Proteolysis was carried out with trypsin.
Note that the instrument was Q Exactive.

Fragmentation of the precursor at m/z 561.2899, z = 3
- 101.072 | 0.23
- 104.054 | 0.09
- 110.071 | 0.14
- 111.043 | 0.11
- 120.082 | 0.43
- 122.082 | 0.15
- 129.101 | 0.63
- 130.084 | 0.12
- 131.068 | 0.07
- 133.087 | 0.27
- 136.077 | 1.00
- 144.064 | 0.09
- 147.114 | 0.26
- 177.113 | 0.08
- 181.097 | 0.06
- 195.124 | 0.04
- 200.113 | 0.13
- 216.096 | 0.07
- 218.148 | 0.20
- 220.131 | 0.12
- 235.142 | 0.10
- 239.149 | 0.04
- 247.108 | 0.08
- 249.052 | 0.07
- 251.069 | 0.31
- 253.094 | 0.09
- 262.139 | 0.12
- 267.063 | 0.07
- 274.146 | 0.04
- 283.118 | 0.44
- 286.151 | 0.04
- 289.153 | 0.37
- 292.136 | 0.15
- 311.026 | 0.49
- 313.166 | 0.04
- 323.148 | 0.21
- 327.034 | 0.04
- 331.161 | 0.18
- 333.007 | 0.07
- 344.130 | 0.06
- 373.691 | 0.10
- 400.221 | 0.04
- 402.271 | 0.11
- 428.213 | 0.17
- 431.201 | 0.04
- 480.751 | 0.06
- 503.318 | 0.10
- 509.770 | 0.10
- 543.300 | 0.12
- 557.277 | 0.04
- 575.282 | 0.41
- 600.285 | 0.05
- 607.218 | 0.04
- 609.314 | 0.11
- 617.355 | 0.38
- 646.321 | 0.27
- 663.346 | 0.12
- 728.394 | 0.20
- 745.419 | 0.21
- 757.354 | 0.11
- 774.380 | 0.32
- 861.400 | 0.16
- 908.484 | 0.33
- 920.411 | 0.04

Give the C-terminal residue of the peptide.
Lysine, K.

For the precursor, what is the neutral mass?
The neutral mass is 1680.848 Da, from (m/z − 1.00728) × 3.

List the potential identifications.
  KSDPFAQYQNTIAAK, secure

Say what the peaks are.
147.114 y1; 218.148 y2; 402.271 y4; 503.318 y5; 617.355 y6; 745.419 y7; 908.484 y8; 331.161 b3; 428.213 b4; 575.282 b5; 646.321 b6; 774.380 b7; 129.101 y1-H2O; 130.084 y1-NH3; 728.394 y7-NH3; 509.770 y9-H2O++; 557.277 b5-H2O; 757.354 b7-NH3; 920.411 b8-NH3; 400.221 a4; 216.096 int(NT); 101.072 immonium Q; 120.082 immonium F; 136.077 immonium Y

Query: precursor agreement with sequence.
Calculated m/z: 561.2897; error: +0.4 ppm.

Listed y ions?
y1, y2, y4, y5, y6, y7 and y8.

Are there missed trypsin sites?
Count: 1. Location: after K1.

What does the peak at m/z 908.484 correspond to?
The peak at m/z 908.484 is the ion y8, which here means the last 8 residues (YQNTIAAK), charge 1+.